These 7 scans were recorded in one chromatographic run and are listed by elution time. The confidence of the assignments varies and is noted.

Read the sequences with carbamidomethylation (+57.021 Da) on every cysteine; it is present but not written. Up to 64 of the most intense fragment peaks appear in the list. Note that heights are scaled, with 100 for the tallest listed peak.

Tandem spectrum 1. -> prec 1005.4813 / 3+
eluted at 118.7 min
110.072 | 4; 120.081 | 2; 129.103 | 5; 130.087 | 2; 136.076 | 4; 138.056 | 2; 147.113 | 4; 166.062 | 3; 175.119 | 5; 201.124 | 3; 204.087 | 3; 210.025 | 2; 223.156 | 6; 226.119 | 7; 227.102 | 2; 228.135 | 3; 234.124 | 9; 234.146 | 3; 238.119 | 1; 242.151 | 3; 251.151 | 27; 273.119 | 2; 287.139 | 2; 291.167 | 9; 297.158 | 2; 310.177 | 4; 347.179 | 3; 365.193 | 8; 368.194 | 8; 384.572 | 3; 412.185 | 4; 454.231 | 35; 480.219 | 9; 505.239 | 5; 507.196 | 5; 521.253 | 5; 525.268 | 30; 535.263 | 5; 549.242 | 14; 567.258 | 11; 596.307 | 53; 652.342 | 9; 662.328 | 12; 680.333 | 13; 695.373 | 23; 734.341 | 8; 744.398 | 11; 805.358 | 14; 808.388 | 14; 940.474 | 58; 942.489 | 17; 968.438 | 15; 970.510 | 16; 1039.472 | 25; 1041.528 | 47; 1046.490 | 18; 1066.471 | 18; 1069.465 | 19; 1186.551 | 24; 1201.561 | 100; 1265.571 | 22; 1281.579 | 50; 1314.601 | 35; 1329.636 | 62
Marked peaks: -
Proposed sequence: unidentified
Measured neutral mass: 3013.422 Da
Several fragments fit a peptide of similar m/z: LHNDSIQCAFQVAAYGSK, charge 2, m/z 1004.98; its peaks: 147.113 is y1, 234.146 is y2, 251.151 is b2, 291.167 is y3, 365.193 is b3, 454.231 is y4, 480.219 is b4, 525.268 is y5, 596.307 is y6, 680.333 is b6, 695.373 is y7, 1201.561 is y11

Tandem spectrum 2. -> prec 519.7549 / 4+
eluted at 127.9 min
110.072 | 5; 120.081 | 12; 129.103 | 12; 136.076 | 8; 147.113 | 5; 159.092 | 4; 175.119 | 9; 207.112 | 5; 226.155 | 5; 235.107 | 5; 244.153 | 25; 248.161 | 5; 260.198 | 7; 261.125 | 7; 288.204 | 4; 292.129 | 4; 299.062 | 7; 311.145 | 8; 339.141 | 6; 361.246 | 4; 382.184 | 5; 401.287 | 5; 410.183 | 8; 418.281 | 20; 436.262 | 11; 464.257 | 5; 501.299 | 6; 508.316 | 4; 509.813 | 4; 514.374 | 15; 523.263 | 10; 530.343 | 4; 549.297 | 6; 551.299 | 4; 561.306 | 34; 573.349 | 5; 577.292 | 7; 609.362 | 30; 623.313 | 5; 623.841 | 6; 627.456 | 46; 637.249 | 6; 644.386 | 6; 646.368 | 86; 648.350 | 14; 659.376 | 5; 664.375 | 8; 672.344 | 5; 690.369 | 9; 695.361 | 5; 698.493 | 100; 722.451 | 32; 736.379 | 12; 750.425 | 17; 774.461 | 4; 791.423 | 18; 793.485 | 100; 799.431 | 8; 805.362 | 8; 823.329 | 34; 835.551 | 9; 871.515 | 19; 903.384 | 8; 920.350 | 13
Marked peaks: -
Proposed sequence: not identified
Measured neutral mass: 2074.990 Da

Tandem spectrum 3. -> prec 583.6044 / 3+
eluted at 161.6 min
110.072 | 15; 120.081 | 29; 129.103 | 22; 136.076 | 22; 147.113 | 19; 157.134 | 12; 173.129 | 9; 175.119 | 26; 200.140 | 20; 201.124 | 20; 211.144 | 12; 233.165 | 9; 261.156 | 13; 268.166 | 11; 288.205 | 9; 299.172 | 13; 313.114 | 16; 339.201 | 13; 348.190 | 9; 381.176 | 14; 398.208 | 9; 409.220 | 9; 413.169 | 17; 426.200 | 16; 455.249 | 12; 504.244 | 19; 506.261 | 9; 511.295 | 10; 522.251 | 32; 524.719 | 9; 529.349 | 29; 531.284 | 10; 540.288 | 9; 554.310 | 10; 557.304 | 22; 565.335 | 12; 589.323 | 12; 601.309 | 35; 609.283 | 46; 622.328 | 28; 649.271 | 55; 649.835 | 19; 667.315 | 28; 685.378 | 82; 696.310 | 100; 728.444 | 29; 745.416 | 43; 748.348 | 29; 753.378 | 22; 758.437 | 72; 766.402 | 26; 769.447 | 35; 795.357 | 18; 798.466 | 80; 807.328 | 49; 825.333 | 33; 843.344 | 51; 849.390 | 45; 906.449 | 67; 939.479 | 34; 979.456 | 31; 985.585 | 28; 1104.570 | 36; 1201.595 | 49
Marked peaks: -
Proposed sequence: not identified
Measured neutral mass: 1747.791 Da

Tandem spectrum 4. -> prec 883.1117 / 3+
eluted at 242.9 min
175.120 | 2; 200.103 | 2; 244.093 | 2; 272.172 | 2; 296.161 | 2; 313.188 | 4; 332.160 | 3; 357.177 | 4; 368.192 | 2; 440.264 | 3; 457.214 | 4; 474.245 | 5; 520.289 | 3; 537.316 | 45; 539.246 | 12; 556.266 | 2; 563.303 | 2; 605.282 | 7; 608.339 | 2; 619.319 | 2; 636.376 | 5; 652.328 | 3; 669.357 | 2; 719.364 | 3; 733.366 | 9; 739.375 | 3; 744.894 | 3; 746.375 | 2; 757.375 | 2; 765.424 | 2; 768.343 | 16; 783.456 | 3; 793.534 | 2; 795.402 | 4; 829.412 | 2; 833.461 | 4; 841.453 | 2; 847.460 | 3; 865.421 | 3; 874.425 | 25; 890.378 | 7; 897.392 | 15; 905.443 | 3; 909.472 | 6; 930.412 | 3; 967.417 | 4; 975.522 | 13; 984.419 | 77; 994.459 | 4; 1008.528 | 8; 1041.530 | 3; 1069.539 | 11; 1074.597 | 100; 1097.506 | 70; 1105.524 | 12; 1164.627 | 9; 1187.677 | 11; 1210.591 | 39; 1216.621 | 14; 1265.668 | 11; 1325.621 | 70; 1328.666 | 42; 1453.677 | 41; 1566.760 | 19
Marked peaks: -
Proposed sequence: no reliable match
Measured neutral mass: 2646.313 Da
Several fragments fit a peptide of similar m/z: QALQDLLSEYMGNAGR, charge 2, m/z 883.43; its peaks: 175.120 is y1, 200.103 is b2, 313.188 is b3, 474.245 is y5, 605.282 is y6, 669.357 is b6, 768.343 is y7, 897.392 is y8, 984.419 is y9, 1097.506 is y10, 1210.591 is y11, 1325.621 is y12, 1453.677 is y13, 1566.760 is y14

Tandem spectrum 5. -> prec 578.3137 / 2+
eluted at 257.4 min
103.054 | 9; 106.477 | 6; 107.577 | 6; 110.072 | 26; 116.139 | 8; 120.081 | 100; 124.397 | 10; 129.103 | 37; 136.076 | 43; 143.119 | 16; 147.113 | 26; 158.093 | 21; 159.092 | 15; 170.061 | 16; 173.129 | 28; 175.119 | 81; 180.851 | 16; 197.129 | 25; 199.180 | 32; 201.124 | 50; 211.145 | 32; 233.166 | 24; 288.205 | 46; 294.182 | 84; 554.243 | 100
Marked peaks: -
Proposed sequence: unassigned
Measured neutral mass: 1154.613 Da

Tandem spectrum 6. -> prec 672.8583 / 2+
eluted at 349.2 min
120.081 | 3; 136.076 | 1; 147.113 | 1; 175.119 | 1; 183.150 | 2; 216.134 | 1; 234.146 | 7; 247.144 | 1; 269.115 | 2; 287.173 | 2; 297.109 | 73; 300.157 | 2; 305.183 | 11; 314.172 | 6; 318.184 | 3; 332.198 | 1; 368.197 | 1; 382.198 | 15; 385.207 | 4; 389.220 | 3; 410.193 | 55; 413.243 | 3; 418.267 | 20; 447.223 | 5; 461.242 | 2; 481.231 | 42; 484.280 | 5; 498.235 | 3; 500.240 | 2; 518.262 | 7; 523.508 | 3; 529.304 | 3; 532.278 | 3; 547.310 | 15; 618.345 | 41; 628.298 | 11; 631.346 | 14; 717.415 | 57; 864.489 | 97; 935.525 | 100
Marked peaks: -
Proposed sequence: no confident match
Measured neutral mass: 1343.702 Da

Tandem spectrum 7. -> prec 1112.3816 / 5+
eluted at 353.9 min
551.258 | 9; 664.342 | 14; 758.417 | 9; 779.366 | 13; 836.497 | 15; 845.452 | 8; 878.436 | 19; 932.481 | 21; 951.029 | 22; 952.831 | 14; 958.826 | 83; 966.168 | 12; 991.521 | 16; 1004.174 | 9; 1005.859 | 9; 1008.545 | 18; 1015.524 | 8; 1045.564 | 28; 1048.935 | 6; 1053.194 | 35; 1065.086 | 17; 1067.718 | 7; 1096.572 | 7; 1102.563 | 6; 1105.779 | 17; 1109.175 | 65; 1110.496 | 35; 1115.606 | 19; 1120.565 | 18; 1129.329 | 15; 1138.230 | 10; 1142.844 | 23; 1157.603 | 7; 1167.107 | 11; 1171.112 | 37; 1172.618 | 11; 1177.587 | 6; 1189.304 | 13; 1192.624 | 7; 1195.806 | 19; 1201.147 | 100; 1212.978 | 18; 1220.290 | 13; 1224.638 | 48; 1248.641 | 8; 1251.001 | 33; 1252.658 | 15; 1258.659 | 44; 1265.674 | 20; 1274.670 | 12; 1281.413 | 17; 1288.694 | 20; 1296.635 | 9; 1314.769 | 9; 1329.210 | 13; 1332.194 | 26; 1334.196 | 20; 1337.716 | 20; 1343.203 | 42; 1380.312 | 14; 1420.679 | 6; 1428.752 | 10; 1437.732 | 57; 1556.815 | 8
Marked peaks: -
Proposed sequence: unknown
Measured neutral mass: 5556.872 Da

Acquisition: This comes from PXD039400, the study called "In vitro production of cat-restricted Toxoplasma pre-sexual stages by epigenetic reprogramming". Species listed for the study: Homo sapiens and Toxoplasma gondii RH. Recorded for this sample: strain: RH AP2XII-1 mAID / AP2XI-2 mAID; material: infected human foreskin fibroblast cells; genotype: AP2XII-1 and AP2XI-2 conditional double knockdown (auxin-inducible degron); treatment: indole-3-acetic acid (AP2 depletion); time: 48 h; medium: DMEM with 10% fetal bovine serum. Digestion of the proteins employed trypsin. Data were collected on Q Exactive HF.